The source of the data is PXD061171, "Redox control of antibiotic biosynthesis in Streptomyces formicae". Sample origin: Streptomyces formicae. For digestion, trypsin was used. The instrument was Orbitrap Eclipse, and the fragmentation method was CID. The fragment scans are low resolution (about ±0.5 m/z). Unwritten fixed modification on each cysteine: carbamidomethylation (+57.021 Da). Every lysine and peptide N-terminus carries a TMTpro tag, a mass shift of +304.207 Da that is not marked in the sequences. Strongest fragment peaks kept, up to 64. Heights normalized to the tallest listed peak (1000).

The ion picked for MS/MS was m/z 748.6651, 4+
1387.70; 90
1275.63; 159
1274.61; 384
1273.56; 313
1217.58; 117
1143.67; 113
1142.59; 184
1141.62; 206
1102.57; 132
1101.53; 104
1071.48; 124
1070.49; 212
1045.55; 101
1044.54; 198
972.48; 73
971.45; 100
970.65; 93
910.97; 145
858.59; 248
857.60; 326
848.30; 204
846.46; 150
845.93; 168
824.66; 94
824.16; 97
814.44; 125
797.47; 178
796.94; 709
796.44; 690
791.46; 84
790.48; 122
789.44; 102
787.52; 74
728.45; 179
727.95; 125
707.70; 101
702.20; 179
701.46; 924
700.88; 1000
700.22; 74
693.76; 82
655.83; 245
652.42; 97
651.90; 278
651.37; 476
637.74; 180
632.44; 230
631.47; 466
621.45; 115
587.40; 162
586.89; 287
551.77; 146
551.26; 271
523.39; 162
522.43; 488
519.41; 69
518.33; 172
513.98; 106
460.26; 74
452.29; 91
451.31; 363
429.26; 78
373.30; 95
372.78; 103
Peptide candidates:
#1 VEPALTEGAEVPDLDGSTTALVAK, 90%
Mods: only the fixed ones
Chemical formula: C119[13C]14H221N27[15N]4O45
Precursor error: +0.1 ppm
Intensity explained: 38%
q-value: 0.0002
Protein: Glucose-6-phosphate isomerase (pgi, A0A291Q622)
Residues: 520-543
Species: Streptomyces formicae
Order not shown by the fragments: V1-A4, T6-E7, P12-L21
Identified fragments:
| m/z | ion |
|---|---|
| 451.31 | y(1) |
| 522.43 | y(2) |
| 621.45 | y(3) |
| 796.94 | y(13)^2 |
| 845.93 | y(14)^2 |
| 910.97 | y(15)^2 |
| 701.46 | b(4) |
| 814.44 | b(5) |
| 1044.54 | b(7) |
| 1101.53 | b(8) |
| 651.37 | b(10)^2 |
| 700.88 | b(11)^2 |
| 452.29 | y(1)+i |
| 523.39 | y(2)+i |
| 1045.55 | b(7)+i |